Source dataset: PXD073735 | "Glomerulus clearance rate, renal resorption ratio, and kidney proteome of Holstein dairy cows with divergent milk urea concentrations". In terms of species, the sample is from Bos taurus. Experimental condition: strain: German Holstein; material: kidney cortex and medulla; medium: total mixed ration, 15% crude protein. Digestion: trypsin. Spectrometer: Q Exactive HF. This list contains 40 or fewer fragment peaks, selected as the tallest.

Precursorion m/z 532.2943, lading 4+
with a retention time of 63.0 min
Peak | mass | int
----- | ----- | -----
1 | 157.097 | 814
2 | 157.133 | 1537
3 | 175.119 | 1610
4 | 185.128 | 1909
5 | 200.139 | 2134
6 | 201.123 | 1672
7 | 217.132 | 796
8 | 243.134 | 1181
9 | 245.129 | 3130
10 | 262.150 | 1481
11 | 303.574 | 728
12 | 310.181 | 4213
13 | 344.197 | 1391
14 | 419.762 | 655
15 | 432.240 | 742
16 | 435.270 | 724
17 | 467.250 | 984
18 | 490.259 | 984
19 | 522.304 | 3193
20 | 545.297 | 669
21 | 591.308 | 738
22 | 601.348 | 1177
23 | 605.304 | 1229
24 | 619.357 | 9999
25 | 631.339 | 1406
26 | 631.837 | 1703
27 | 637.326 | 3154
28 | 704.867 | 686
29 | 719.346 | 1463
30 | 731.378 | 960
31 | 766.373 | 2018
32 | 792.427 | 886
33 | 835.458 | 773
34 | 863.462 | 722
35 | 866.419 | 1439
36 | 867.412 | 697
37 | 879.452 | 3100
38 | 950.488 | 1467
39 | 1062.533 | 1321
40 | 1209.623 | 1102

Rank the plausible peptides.
AKPFVPNVHAAEFVPSFLR
Probability correct: 0.99

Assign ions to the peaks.
175.119,y1
435.270,y3
522.304,y4
619.357,y5
310.181,y5^2+
792.427,y14^2+
200.139,b2
631.339,b12^2+
704.867,b13^2+
601.348,y5-H2O
217.132,internal PF-CO
245.129,internal PF
344.197,internal PFV
631.837,b12^2+ iso1